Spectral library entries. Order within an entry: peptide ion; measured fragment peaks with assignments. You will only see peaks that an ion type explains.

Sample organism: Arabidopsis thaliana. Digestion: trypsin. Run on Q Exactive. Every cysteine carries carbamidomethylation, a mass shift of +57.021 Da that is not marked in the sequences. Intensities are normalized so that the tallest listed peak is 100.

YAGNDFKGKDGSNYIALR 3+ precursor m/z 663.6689
472.324	15	y4
585.635	14	y16^3
597.318	13	y11^2
635.392	12	y5
652.857	3	y12-NH3^2
657.660	9	precursor-H2O^3
661.370	20	y12^2
677.804	2	b13^2
726.387	4	y13-NH3^2
734.896	21	y13^2
749.433	9	y6
783.409	4	y14-H2O^2
792.414	12	y14^2
836.474	5	y7
840.918	2	y15-NH3^2
849.438	11	y15^2
869.435	21	y16-NH3^2
877.947	100	y16^2
893.488	28	y8
904.950	16	y17-NH3^2
913.466	66	y17^2
1008.513	38	y9
1136.608	11	y10
1193.631	67	y11
1321.732	10	y12
Estimated probability: 99%